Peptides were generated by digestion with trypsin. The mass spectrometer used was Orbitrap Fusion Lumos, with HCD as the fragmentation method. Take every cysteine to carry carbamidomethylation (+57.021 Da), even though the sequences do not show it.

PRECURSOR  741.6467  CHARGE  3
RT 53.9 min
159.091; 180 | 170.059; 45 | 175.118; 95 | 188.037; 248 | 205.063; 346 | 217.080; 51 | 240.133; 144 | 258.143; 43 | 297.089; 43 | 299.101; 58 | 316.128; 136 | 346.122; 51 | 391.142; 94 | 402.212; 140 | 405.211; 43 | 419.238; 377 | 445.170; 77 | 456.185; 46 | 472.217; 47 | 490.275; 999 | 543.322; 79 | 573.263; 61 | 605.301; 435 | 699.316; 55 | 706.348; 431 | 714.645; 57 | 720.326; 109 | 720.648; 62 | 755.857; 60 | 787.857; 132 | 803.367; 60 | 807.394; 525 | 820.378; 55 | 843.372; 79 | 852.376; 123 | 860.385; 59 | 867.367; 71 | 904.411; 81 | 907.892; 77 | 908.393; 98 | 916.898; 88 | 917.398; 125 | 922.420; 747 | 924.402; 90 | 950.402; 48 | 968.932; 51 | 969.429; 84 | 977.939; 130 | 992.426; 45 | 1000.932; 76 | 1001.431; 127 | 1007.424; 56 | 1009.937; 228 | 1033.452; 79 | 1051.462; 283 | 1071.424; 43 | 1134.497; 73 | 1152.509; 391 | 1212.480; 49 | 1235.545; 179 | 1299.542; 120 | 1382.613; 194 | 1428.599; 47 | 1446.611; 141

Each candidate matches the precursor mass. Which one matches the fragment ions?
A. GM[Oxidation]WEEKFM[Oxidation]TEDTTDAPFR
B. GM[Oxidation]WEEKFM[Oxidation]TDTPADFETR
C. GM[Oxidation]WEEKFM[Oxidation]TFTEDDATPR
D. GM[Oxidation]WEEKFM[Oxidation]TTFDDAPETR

Answer: A (GM[Oxidation]WEEKFM[Oxidation]TEDTTDAPFR).

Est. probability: 99%
Peak assignments:
* 159.091 = immonium W
* 175.118 = y1
* 205.063 = b2
* 217.080 = internal DT
* 240.133 = internal EK-18
* 258.143 = internal EK
* 316.128 = internal WE
* 346.122 = internal TED
* 391.142 = b3
* 402.212 = y3-17
* 405.211 = internal EKF
* 419.238 = y3
* 445.170 = internal WEE
* 456.185 = b4-64
* 490.275 = y4
* 573.263 = internal WEEK
* 605.301 = y5
* 706.348 = y6
* 755.857 = y13-64^2
* 787.857 = y13^2
* 807.394 = y7
* 820.378 = y14-64^2
* 843.372 = y14-18^2
* 852.376 = y14^2
* 860.385 = b7-64
* 904.411 = y8-18
* 907.892 = y15-18^2
* 908.393 = y15-17^2
* 916.898 = y15^2
* 917.398 = y15^2 iso1
* 922.420 = y8
* 977.939 = y16-64^2
* 1000.932 = y16-18^2
* 1001.431 = y16-17^2
* 1007.424 = b8-64
* 1009.937 = y16^2
* 1033.452 = y9-18
* 1051.462 = y9
* 1071.424 = b8
* 1134.497 = y10-18
* 1152.509 = y10
* 1235.545 = y11-64
* 1299.542 = y11
* 1382.613 = y12-64
* 1428.599 = y12-18
* 1446.611 = y12